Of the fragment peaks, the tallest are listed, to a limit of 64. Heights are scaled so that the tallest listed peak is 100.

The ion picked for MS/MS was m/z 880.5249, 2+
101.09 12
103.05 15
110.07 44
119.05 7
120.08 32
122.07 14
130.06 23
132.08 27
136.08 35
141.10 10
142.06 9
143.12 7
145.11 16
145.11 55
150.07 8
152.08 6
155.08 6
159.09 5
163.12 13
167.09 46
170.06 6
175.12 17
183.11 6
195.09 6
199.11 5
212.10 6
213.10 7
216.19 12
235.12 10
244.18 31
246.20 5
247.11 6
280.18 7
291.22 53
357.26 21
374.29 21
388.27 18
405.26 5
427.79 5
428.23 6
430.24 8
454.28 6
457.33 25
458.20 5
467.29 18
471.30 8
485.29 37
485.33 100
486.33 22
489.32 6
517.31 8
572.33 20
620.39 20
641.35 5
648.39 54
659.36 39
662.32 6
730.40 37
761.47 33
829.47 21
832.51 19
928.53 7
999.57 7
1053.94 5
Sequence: [iTRAQ4plex]-VIQYLAVVASSH[Carbamidomethyl]K[iTRAQ4plex], 90%
Calculated monoisotopic mass: 1759.0236 Da | Mass error: +6.6 ppm | Protein match: Myosin-11 (MYH11, P35749) | Protein positions: 191-203 | Protein's organism: Homo sapiens | Residues whose order the peaks leave open: none
Peak labels: b3 485.33 | b4 648.39 | y1 291.22 | imm. H 110.07 | y4 659.36 | y5 730.40 | y2 485.29 | imm. Y 136.08 | b5 761.47 | b1 244.18 | a3 457.33 | b2 357.26 | y6 829.47 | a4 620.39 | y3 572.33 | b6 832.51 | y2-H2O 467.29 | a1 216.19 | y7 928.53 | y8 999.57 | y4-H2O 641.35

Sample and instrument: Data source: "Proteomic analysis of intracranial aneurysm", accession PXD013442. Sample organism: Homo sapiens. Recorded for this sample: material: brain vessel tissue; groups in itraq mix: control and three intracranial aneurysm subgroups (pooled). Proteolysis: trypsin. Which instrument and fragmentation? LTQ Orbitrap and HCD.